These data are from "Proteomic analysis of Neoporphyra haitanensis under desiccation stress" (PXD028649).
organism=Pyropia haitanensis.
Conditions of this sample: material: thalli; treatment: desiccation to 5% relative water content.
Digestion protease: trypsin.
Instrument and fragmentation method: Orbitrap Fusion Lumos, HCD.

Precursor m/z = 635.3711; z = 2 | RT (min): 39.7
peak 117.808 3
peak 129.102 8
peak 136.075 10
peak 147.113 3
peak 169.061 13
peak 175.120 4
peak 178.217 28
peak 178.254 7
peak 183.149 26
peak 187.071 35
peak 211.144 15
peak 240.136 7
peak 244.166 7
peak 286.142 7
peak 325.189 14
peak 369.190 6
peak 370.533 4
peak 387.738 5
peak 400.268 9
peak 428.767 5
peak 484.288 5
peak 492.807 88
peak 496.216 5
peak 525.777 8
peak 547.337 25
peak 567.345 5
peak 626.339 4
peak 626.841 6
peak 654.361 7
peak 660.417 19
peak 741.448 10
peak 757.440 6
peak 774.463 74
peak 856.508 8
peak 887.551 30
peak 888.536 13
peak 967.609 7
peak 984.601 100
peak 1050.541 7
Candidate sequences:
* EGVPLNLFRPK | confident
Elemental formula: C59H96N16O15
Theoretical neutral mass: 1268.7241 Da
Bond coverage: 9 of 10
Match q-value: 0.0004
Source protein: Uncharacterized protein (I4F81_010213, A0ACC3CD10)
Protein positions: 62-72
Interpreted peaks: 147.113 y1 +K | 244.166 y2 +P | 400.268 y3 +R | 547.337 y4 +F | 660.417 y5 +L | 774.463 y6 +N | 387.738 y6++ | 887.551 y7 +L | 984.601 y8 +P | 492.807 y8++ | 187.071 b2 +EG | 286.142 b3 +V | 129.102 y1-H2O | 757.440 y6-NH3 | 484.288 y8-NH3++ | 169.061 b2-H2O | 183.149 internal PL-CO | 211.144 internal PL | 325.189 internal PLN